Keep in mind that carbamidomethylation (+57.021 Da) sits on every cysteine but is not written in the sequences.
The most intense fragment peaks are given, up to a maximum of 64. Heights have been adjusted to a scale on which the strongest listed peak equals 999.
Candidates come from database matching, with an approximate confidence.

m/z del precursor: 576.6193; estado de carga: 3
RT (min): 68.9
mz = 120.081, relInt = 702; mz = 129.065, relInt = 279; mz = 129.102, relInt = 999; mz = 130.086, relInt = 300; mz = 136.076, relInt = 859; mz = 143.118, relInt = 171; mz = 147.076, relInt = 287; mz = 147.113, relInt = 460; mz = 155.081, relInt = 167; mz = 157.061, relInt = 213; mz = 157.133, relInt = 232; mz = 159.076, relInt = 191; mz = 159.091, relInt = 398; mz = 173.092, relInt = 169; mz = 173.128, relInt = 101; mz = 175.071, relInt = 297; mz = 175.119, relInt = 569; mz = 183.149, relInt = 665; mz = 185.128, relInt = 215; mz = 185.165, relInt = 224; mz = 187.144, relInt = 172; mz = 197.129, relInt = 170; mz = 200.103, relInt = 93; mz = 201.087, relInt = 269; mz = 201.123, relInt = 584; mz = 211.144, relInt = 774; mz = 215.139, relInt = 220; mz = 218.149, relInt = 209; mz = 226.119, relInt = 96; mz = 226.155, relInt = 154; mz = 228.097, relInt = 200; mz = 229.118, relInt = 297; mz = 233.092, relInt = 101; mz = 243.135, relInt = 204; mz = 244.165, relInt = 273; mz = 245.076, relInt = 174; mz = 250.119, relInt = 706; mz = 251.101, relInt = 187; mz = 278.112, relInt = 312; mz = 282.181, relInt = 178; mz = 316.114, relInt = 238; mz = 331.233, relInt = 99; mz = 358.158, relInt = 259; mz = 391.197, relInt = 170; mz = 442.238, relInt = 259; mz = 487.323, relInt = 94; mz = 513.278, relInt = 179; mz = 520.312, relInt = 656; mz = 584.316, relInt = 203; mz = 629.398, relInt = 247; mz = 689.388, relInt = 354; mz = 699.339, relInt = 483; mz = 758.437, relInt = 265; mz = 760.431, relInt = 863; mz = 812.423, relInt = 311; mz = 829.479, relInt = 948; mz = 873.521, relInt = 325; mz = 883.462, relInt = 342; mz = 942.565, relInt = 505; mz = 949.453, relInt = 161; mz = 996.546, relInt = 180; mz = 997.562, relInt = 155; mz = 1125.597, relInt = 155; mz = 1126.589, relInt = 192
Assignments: {"129.102": "y(1)-H2O", "130.086": "y(1)-NH3", "147.076": "a(2)", "147.113": "y(1)", "157.061": "b(2)-H2O", "175.071": "b(2)", "201.123": "y(2)-NH3", "218.149": "y(2)", "228.097": "b(3)-H2O", "316.114": "internal AED", "358.158": "internal EDI", "442.238": "y(4)", "513.278": "y(5)", "584.316": "y(6)", "699.339": "y(7)", "812.423": "y(8)", "883.462": "y(9)", "996.546": "y(10)", "1125.597": "y(11)"}
Proposed peptide: SSAEDIELAIDAAH(ox)AAK
Reliability: 75%
Alternative assignments: none found

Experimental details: Digestion protease: trypsin. Source instrument: Q Exactive.